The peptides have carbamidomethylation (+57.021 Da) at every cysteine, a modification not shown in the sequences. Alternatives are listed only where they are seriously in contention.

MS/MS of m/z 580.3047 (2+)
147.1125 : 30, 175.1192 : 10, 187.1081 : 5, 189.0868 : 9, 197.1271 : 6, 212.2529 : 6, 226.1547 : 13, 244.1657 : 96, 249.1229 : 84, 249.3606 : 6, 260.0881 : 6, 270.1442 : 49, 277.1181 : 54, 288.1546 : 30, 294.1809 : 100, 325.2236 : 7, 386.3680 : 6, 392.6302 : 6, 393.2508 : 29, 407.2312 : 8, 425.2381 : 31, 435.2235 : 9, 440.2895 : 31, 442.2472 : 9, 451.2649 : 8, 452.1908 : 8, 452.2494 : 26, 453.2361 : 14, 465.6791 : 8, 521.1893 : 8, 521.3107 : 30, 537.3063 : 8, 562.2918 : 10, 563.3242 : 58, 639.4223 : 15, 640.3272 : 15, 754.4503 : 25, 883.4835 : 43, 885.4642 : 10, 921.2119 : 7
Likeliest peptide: FEEDAKPVPK
Certainty: 99%
Modified residues: none
Elemental formula: C53H82N12O17
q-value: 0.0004
Protein match: GTPase Era (era, Q6MLR4)
Location: 221-230
Neutral mass: 1158.595 Da
Order taken from the database: F1-E2, A5-K6, P7-V8
Ion assignments: 147.1125: y1, 197.1271: internal-PV, 226.1547: y2-H2O, 244.1657: y2, 249.1229: a2, 277.1181: b2, 294.1809: internal-PVP, 325.2236: y3-H2O, 440.2895: y4, 442.2472: y8^2, 521.1893: b4, 639.4223: y6, 754.4503: y7, 883.4835: y8

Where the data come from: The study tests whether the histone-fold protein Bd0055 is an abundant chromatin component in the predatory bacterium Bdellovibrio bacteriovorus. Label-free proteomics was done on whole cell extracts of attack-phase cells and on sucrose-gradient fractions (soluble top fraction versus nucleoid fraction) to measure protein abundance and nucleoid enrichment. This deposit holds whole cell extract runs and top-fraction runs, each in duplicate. Recorded for this sample: organism: Bdellovibrio bacteriovorus; material: cells; extract: whole cell extract; method: Q Exactive, HCD, 120 min gradient. Proteolysis was carried out with trypsin. Fragmentation = HCD.